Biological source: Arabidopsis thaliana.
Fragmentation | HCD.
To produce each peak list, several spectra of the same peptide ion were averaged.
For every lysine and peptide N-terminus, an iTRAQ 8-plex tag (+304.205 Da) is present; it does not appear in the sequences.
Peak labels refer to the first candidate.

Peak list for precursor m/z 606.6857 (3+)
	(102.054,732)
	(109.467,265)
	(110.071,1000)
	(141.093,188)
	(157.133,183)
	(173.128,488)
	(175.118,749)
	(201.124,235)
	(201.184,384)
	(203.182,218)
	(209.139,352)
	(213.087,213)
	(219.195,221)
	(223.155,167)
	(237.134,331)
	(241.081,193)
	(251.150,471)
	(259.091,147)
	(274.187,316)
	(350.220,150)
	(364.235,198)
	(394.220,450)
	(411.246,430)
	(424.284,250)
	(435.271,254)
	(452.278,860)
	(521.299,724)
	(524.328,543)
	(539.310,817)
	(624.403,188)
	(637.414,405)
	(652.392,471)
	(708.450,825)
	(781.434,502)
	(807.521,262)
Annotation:
y1	175.118
y2	274.187
y3	411.246
y4	524.328
y5	637.414
y6	708.450
y7	807.521
b1	452.278
b2	539.310
b3	652.392
b4	781.434
y3-NH3	394.220
b2-H2O	521.299
a1	424.284
a3	624.403
int. SL-CO	173.128
int. SL	201.124
int. HV-CO	209.139
int. LH-CO	223.155
int. HV	237.134
int. EE-H2O	241.081
int. LH	251.150
int. EE	259.091
int. LHV	350.220
int. ILH	364.235
int. AILH	435.271
imm(E)	102.054
imm(H)	110.071
Putative peptide: FSLEETVAILHVR (almost certain)
Theoretical neutral mass: 1817.0354 Da